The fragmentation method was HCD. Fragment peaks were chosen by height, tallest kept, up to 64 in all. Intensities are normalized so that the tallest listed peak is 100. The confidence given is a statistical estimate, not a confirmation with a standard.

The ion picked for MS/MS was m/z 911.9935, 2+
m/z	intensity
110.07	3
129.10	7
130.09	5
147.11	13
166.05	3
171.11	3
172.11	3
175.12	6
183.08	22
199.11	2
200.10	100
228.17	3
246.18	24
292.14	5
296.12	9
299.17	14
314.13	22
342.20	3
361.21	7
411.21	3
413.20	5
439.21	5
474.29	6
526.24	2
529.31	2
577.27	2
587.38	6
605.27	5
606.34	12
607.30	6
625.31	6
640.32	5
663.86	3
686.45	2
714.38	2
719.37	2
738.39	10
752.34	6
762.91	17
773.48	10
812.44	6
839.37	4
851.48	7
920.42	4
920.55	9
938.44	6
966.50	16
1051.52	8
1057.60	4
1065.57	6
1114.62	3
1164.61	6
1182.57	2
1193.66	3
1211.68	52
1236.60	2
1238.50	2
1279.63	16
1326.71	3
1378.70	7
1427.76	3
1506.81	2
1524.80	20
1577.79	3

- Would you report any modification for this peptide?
  No, nothing to report.

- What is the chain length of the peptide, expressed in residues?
  A total of 17 residues.

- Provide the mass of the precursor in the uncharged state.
  From (m/z − 1.00728) × 2 we get 1821.972 Da.

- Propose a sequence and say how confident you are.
  AQVPTDPGHFSVLLDVK (confidence 99%)

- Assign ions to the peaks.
  110.07 imm. H | 129.10 y(1)-H2O | 130.09 y(1)-NH3 | 147.11 y(1) | 171.11 int PT-CO | 172.11 a(2) | 183.08 b(2)-NH3 | 199.11 int PT | 200.10 b(2) | 228.17 y(2)-H2O | 246.18 y(2) | 292.14 int PGH | 296.12 int PTD-H2O | 299.17 b(3) | 314.13 int PTD | 342.20 int LLD | 361.21 y(3) | 413.20 int VPTD | 439.21 int PGHF | 474.29 y(4) | 529.31 y(9)^2 | 587.38 y(5) | 605.27 int PTDPGH | 606.34 y(11)^2 | 625.31 int PGHFSV | 663.86 y(12)^2 | 686.45 y(6) | 714.38 y(13)^2 | 762.91 y(14)^2 | 773.48 y(7) | 812.44 y(15)^2 | 920.55 y(8) | 1057.60 y(9) | 1114.62 y(10) | 1193.66 y(11)-H2O | 1211.68 y(11) | 1236.60 b(12) | 1326.71 y(12) | 1427.76 y(13) | 1524.80 y(14) | 1577.79 b(15)